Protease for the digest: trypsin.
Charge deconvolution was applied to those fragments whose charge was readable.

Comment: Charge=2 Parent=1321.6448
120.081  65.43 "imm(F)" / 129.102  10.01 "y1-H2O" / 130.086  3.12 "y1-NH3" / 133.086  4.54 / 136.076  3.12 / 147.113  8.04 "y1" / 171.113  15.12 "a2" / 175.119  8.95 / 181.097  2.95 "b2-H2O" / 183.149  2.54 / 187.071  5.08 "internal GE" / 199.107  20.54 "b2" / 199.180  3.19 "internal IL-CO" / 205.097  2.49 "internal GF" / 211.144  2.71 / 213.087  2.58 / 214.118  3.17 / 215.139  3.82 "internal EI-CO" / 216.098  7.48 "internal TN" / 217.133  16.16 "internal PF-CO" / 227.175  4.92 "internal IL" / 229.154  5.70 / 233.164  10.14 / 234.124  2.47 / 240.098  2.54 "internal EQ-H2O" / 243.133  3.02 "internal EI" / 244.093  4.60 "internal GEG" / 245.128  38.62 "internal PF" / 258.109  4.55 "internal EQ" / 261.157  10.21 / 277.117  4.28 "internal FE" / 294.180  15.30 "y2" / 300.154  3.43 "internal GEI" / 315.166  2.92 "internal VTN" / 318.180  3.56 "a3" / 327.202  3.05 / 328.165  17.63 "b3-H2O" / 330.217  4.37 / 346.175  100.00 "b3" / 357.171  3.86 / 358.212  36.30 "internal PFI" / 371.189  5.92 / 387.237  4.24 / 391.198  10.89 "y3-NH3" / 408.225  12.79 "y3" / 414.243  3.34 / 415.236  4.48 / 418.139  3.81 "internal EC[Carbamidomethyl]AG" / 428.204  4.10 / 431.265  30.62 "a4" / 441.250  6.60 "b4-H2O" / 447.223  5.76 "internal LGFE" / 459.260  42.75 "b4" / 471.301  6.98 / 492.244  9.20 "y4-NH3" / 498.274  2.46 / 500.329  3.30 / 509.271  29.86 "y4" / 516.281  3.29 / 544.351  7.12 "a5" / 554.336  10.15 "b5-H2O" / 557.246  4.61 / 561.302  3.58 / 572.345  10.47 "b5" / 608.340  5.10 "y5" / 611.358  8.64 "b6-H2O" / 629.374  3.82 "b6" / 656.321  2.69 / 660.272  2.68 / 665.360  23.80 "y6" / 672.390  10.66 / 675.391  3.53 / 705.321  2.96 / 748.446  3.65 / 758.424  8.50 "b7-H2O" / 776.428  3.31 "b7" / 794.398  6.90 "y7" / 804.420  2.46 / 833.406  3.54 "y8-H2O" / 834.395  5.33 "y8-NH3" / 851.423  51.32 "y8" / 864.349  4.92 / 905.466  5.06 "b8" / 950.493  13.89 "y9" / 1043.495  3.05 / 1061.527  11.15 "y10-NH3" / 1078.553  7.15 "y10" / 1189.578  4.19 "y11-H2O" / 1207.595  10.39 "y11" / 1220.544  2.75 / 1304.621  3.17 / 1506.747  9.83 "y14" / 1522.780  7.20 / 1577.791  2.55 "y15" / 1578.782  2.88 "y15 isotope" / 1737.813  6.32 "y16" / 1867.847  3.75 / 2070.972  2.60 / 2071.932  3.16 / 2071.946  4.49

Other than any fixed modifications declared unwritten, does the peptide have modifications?
Yes. Present: carbamidomethylation on C9.

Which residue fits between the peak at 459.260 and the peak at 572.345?
The two peaks differ by 113.085; this matches leucine or isoleucine (L/I), residue mass 113.084.

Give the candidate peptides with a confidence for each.
TPFILGFEC[Carbamidomethyl]AGEIEQVGEGVTNFK, probability 0.99

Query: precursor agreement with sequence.
The m/z calculates to 1321.6440, so the error is +0.6 ppm.

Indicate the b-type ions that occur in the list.
b2, b3, b4, b5, b6, b7 and b8.

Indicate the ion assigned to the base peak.
The signal at m/z 346.175 corresponds to b3, namely the first 3 residues (TPF), charge 1+.